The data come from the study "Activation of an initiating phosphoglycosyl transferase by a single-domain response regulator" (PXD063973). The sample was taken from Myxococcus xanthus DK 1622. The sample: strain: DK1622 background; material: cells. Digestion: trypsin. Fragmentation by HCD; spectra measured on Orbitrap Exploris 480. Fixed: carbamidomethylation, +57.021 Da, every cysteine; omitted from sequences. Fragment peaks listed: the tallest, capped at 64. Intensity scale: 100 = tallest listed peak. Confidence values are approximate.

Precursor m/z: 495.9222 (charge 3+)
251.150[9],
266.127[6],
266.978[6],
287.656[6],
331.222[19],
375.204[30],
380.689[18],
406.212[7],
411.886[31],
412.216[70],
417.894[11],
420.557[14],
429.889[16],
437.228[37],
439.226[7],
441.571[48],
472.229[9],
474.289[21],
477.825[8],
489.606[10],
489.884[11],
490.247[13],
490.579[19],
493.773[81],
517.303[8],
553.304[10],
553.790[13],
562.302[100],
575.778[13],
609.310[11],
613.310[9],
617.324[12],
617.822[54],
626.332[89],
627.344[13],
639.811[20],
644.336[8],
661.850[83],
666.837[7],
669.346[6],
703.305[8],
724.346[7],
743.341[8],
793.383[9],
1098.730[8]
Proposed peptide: YAQHLIGEQDRR - high
Chemical formula: C63H100N22O20
Theoretical neutral mass: 1484.7484 Da
Error: -2.5 ppm
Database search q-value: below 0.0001
Protein: CBS domain protein (MXAN_4236, Q1D4L2)
Location: 124-135
Species: Myxococcus xanthus
Observed mass: 1484.745 Da
Fragment assignments: y2 331.222, y4^2 287.656, y6^2 380.689, y7^2 437.228, y8^2 493.773, y9^2 562.302, y9^3 375.204, y10^2 626.332, y11^2 661.850, y11^3 441.571, b5 613.310, y6-NH3 743.341, y9-NH3^2 553.790, y10-H2O^2 617.324, y10-NH3^2 617.822, p-NH3^3 490.247, internal HL 251.150, internal QH 266.127, p-NH3^3+i 490.579